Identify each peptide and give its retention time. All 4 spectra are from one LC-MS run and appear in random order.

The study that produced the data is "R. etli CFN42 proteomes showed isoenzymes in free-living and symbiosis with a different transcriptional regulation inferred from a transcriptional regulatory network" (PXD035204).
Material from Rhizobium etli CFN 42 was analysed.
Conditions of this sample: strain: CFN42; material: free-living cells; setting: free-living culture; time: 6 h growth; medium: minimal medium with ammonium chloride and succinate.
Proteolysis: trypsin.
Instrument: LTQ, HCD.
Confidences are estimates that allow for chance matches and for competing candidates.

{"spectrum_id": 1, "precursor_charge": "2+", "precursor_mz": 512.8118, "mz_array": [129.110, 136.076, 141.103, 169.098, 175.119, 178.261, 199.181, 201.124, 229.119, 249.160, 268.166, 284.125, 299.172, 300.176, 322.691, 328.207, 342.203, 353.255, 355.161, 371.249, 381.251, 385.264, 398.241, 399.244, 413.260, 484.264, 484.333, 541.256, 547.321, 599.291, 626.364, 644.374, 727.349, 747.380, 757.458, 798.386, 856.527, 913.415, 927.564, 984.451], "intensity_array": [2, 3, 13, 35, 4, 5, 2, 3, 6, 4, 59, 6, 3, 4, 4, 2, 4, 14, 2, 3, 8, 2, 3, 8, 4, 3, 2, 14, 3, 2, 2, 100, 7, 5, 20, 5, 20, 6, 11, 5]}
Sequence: PAVIPTITGR (almost certain, 99%)
Labelled peaks:
a2: 141.10
b2: 169.10
y1: 175.12
b3: 268.17
y6(2+): 322.69
a4: 353.26
b4: 381.25
y5: 547.32
y6-H2O: 626.36
y6: 644.37
y7: 757.46
y8: 856.53
y9: 927.56
Retention time: 94.2 min

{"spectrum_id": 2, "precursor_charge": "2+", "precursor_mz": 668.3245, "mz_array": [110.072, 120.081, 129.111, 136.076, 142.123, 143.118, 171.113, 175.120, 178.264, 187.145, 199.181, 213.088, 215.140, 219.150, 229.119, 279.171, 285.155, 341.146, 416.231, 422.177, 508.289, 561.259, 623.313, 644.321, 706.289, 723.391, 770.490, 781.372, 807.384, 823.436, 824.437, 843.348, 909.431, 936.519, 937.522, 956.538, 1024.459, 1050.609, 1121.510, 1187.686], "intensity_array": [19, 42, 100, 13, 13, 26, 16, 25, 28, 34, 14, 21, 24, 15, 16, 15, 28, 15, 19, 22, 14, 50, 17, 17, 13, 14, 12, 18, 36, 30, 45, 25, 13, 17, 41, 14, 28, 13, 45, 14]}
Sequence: LTPDQAMYHFL (almost certain, 99%)
Labelled peaks:
imm. H: 110.07
imm. F: 120.08
imm. Y: 136.08
a2: 187.15
b2: 215.14
y2: 279.17
PDQ internal: 341.15
y3: 416.23
y9(2+): 561.26
PDQAMY internal: 706.29
y6: 781.37
y7: 909.43
y8: 1024.46
y9: 1121.51
Retention time: 150.8 min

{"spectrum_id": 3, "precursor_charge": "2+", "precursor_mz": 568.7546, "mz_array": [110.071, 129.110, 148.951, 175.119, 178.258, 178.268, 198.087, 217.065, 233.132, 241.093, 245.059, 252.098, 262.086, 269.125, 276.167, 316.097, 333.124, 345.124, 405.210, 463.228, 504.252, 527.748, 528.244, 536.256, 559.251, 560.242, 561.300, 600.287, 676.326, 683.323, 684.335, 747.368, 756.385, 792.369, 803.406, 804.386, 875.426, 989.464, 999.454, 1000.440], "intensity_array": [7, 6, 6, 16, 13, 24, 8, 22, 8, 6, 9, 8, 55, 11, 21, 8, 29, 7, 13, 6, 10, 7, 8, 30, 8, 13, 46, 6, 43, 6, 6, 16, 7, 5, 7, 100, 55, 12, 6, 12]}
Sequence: M(+15.99)NAGAN(+0.98)GVETR (almost certain, 99%)
Labelled peaks:
y1: 175.12
b2-CH4SO: 198.09
b2-NH3: 245.06
b2: 262.09
b3-CH4SO: 269.13
y2: 276.17
b3-NH3: 316.10
b3: 333.12
y3: 405.21
precursor-NH3(2+): 560.24
y5: 561.30
y6: 676.33
y7: 747.37
y8: 804.39
y9: 875.43
y10: 989.46
Retention time: 29.7 min

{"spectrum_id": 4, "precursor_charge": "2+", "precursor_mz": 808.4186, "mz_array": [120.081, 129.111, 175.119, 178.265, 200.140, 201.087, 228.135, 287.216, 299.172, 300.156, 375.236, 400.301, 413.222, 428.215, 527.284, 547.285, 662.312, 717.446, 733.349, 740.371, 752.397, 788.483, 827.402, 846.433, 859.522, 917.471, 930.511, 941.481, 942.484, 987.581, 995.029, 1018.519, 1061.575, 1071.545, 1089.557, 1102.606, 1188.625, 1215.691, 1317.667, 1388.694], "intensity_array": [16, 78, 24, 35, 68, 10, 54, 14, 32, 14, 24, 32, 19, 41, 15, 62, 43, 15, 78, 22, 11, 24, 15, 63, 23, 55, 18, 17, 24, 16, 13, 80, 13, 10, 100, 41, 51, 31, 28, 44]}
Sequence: NIAEVATAIAN(+0.98)GDLSR (almost certain, 99%)
Labelled peaks:
y1: 175.12
a2: 200.14
AE internal: 201.09
b2: 228.14
b3: 299.17
AEV internal: 300.16
y3: 375.24
b4: 428.22
b5: 527.28
y5: 547.29
y6: 662.31
y7: 733.35
b8-H2O: 752.40
y8: 846.43
y9: 917.47
y10: 1018.52
y11-H2O: 1071.55
y11: 1089.56
y12: 1188.63
y13: 1317.67
y14: 1388.69
Retention time: 130.8 min